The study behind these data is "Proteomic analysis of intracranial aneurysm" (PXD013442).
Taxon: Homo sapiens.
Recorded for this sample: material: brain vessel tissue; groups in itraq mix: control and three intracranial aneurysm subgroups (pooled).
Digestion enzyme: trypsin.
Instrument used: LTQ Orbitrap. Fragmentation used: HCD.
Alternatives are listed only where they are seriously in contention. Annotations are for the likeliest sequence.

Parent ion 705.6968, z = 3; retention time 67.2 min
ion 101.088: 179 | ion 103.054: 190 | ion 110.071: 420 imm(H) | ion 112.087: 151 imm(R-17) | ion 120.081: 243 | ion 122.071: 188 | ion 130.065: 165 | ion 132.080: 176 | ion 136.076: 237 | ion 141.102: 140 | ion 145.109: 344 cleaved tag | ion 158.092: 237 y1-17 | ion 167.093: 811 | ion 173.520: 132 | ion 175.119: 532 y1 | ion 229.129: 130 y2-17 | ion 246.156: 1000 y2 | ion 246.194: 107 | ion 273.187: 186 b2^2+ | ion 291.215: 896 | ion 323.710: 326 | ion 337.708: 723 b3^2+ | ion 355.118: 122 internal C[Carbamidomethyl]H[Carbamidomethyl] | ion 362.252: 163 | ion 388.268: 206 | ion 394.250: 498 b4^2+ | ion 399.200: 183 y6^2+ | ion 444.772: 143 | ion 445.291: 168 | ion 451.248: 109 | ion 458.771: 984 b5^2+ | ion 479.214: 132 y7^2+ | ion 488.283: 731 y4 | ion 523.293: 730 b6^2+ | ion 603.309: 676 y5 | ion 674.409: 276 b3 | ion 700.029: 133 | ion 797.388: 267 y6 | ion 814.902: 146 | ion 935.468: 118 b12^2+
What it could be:
1. [iTRAQ4plex]-K[iTRAQ4plex]QELEEIC[Carbamidomethyl]H[Carbamidomethyl]DLEAR: 90%
PTMs: an iTRAQ 4-plex tag on the N-terminus, an iTRAQ 4-plex tag on K1, carbamidomethylation on C8 and carbamidomethylation on H9 | Molecular formula: C83[13C]6H147N25[15N]2O30S | Theoretical neutral mass: 2114.0670 Da | Intensity explained: 63% | Source protein: Myosin-9 (MYH9, P35579)